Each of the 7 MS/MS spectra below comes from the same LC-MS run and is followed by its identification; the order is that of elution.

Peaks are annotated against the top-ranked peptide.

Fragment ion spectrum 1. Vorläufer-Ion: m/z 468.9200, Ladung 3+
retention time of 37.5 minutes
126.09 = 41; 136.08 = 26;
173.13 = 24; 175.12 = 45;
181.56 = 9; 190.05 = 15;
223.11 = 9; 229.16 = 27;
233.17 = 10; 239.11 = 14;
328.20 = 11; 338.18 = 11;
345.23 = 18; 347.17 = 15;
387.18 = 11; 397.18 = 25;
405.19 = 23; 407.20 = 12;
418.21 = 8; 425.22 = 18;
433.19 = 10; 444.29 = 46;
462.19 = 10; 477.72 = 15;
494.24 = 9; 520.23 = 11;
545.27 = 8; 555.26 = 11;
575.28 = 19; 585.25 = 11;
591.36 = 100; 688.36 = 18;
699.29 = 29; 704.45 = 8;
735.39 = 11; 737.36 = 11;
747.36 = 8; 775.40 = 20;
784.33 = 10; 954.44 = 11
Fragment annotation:
y1: 175.12
y2: 345.23
y3: 444.29
y4: 591.36
y5: 704.45
b2: 239.11
b3: 338.18
b4: 425.22
b5: 585.25
b6: 699.29
y2-NH3: 328.20
b4-H2O: 407.20
imm K(ac)-NH3: 126.09
Likeliest peptide: HTVSC(cam)NIFVK(ac)R as its M+2 isotope
P(correct): 0.99

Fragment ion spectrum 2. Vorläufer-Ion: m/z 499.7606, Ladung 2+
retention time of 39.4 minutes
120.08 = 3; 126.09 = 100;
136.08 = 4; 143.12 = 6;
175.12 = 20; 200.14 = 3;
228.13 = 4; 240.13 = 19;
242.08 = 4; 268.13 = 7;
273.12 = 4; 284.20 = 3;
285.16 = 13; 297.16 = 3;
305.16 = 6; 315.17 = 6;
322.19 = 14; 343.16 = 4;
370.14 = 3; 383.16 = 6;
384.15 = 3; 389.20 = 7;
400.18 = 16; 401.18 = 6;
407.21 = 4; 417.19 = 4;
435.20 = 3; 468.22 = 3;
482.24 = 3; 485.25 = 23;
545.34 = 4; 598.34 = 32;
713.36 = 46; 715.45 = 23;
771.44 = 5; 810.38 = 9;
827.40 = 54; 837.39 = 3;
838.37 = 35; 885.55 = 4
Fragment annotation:
y1: 175.12
y2: 322.19
y3: 485.25
y4: 598.34
y5: 713.36
y6: 827.40
b2: 285.16
b3: 400.18
y2-NH3: 305.16
y3-NH3: 468.22
y6-NH3: 810.38
b2-NH3: 268.13
b3-NH3: 383.16
a1: 143.12
internal NDL: 343.16
imm F: 120.08
imm K(ac)-NH3: 126.09
imm Y: 136.08
Likeliest peptide: K(ac)NDLYFR as its M+1 isotope
P(correct): 0.98

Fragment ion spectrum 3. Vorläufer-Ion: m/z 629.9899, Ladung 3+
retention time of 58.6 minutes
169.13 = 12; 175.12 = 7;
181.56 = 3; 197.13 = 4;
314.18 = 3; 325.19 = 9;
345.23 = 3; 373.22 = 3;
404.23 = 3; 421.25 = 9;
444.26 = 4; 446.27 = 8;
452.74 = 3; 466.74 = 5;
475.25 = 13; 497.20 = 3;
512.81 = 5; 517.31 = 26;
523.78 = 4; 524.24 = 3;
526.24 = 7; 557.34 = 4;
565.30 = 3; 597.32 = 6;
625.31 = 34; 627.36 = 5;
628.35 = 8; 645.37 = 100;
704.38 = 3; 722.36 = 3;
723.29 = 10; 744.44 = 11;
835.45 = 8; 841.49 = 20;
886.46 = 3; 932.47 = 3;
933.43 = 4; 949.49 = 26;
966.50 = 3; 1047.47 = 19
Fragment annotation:
y1: 175.12
y3: 345.23
y4: 446.27
y5: 517.31
y6: 645.37
y7: 744.44
y8: 841.49
y8++: 421.25
b6: 723.29
b8: 933.43
b9: 1047.47
b9++: 524.24
y6-H2O: 627.36
y6-NH3: 628.35
y6-H2O++: 314.18
b5-H3PO4: 526.24
b6-H3PO4: 625.31
b7-H3PO4: 722.36
b8-H3PO4: 835.45
b9-H3PO4: 949.49
b9-H3PO4++: 475.25
b10-H3PO4++: 523.78
internal VP-CO: 169.13
internal VP: 197.13
internal PLN: 325.19
Likeliest peptide: GS(ph)VYHVPLNPVQATAVR
P(correct): 0.95

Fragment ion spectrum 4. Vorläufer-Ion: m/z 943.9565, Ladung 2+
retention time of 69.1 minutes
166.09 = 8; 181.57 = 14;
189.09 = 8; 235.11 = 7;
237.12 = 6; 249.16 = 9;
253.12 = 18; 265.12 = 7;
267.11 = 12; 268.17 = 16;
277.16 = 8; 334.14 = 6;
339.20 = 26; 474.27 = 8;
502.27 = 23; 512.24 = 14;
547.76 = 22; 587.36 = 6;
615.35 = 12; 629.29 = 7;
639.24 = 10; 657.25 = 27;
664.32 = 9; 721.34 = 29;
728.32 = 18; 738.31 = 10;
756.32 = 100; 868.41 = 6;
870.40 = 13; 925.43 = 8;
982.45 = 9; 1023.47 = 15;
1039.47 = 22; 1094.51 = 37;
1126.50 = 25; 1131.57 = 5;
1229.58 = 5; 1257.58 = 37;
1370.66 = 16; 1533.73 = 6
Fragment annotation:
y1: 166.09
y2: 253.12
y9: 1131.57
b2: 267.11
b6: 657.25
b7: 756.32
b9: 1023.47
b9++: 512.24
b10: 1094.51
b10++: 547.76
b11: 1257.58
b11++: 629.29
b12: 1370.66
b13: 1533.73
y2-H2O: 235.11
b6-H2O: 639.24
b7-H2O: 738.31
a7: 728.32
a11: 1229.58
internal TS: 189.09
internal YT-CO: 237.12
internal YI-CO: 249.16
internal YT: 265.12
internal PK(ac): 268.17
internal YI: 277.16
internal PK(ac)A: 339.20
internal PK(ac)AY: 502.27
internal PK(ac)AYI: 615.35
Likeliest peptide: HESSSEVPK(ac)AYIYTSF
P(correct): 0.90

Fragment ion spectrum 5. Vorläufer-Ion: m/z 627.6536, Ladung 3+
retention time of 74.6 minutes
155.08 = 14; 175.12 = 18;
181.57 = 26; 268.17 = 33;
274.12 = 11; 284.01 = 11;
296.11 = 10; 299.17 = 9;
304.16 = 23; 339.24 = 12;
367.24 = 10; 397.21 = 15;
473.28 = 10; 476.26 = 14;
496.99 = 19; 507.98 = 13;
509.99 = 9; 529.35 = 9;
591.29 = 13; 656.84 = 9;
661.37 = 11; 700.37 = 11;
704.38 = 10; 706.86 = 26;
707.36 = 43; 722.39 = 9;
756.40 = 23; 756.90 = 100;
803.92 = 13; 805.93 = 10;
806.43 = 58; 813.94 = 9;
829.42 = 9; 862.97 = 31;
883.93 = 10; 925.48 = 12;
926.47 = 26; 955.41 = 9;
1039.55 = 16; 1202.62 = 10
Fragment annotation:
y1: 175.12
y2: 304.16
y7: 926.47
y8: 1039.55
y9: 1202.62
y11++: 722.39
y12++: 803.92
y13++: 883.93
b2: 274.12
y10-H2O++: 656.84
Likeliest peptide: IC(cam)YLQYLSHK(ac)LDER as its M+1 isotope
P(correct): 0.99

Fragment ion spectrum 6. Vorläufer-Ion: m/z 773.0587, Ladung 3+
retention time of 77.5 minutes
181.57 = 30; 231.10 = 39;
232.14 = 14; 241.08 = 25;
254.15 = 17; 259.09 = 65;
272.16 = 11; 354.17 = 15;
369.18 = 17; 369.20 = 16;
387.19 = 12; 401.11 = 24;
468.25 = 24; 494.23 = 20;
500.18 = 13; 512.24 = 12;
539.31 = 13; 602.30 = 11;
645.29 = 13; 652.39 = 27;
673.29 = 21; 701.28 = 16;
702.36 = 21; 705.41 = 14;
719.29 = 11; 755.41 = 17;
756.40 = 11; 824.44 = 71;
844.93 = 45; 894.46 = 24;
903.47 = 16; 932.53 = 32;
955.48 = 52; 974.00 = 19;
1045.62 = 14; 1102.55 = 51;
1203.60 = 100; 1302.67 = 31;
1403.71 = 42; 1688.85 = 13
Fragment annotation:
y2: 232.14
y3: 369.20
y4: 539.31
y5: 652.39
y7: 824.44
y8: 955.48
y9: 1102.55
y10: 1203.60
y10++: 602.30
y11: 1302.67
y12: 1403.71
y12++: 702.36
y15: 1688.85
y15++: 844.93
y16++: 894.46
b2: 259.09
b2-H2O: 241.08
b3-H2O: 354.17
b5-H2O: 512.24
a2: 231.10
internal IGT-H2O: 254.15
internal IGT: 272.16
internal N(deam)GIT: 387.19
Likeliest peptide: EEIGTVN(deam)GITVTFMGDLK(ac)HGR
P(correct): 0.90

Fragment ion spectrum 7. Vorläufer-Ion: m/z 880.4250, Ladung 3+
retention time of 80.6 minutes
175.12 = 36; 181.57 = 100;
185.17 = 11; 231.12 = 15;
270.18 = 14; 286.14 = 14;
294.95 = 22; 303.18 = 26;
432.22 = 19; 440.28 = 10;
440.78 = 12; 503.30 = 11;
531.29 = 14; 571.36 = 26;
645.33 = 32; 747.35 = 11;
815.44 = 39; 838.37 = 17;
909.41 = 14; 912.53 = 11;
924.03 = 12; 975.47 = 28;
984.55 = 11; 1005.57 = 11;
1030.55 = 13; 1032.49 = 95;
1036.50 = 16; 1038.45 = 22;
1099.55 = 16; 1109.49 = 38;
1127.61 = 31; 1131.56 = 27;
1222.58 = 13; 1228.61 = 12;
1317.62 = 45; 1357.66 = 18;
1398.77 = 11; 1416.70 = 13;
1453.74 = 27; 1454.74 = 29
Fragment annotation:
y1: 175.12
y2: 303.18
y3: 432.22
y4: 531.29
y5: 645.33
y7: 815.44
y8: 975.47
y9: 1032.49
y10: 1131.56
y12: 1317.62
y13: 1416.70
b3: 270.18
b7: 838.37
b8: 909.41
b9: 1038.45
b10: 1109.49
a2: 185.17
internal VGE: 286.14
Likeliest peptide: VLGM(ox)EEYAEALVGEVGC(cam)GLNVEQR as its M+1 isotope
P(correct): 0.99

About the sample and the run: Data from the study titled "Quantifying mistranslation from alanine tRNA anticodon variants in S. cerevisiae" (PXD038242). In terms of species, the sample is from Saccharomyces cerevisiae. The study measures how much alanine is wrongly incorporated into yeast proteins when cells express one of 57 alanine tRNAs with altered anticodons. Each strain carries a single-copy plasmid with one tRNA variant under doxycycline induction, and the proteome is analysed by LC-MS/MS to detect substitutions of the codon-specified amino acid by alanine. Bead-beating lysis, reduction/alkylation, LysC digestion (or Sulfo-NHS acetylation plus trypsin for Lys variants), C18 stage-tip desalting; C18 nanoLC 95-min gradient, Orbitrap Eclipse data-dependent HCD MS/MS. The proteins were cleaved with trypsin. Acquisition details: instrument Orbitrap Eclipse, fragmentation HCD.